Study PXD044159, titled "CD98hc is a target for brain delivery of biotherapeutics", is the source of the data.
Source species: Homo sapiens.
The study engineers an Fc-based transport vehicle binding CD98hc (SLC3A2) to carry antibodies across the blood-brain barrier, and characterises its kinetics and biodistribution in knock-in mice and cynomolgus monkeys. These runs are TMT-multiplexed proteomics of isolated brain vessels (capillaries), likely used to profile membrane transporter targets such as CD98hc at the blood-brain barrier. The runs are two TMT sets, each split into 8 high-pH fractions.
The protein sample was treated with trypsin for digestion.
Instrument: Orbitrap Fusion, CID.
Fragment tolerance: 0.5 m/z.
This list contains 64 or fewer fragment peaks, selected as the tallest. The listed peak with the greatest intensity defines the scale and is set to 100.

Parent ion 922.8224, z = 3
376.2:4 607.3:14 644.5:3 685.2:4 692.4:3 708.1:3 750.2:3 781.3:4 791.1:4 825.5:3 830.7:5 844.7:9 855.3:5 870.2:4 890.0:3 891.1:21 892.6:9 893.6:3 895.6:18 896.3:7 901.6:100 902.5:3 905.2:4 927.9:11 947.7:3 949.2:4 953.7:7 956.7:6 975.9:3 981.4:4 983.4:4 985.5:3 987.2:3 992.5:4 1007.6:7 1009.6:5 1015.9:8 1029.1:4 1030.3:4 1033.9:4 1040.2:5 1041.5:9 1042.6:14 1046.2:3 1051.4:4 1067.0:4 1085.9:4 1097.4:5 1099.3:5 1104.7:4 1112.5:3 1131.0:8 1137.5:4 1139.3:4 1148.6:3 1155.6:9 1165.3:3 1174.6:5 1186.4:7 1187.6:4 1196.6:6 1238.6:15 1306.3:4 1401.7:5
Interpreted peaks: [(376.2, "y1+"), (992.5, "y6+"), (1041.5, "y16++"), (1099.3, "y17++"), (1042.6, "b7+"), (1401.7, "b10+"), (844.7, "b13++"), (956.7, "b15++"), (1139.3, "b18++"), (1155.6, "b8+ or y18++")]
Possible identities:
1) (tmt)-QVLDLEDLVFTQGSHFM(ox)ANK(tmt) [99%]
Modified residues: a TMT 6/10/11-plex tag on the N-terminus, oxidation on M17 and a TMT 6/10/11-plex tag on K20
Intensity explained: 15%
Bonds covered: 9 of 19
Protein match: U5 small nuclear ribonucleoprotein 200 kDa helicase (SNRNP200, O75643)
Location: 407-426
Protein's organism: Homo sapiens
Measured neutral mass: 2765.445 Da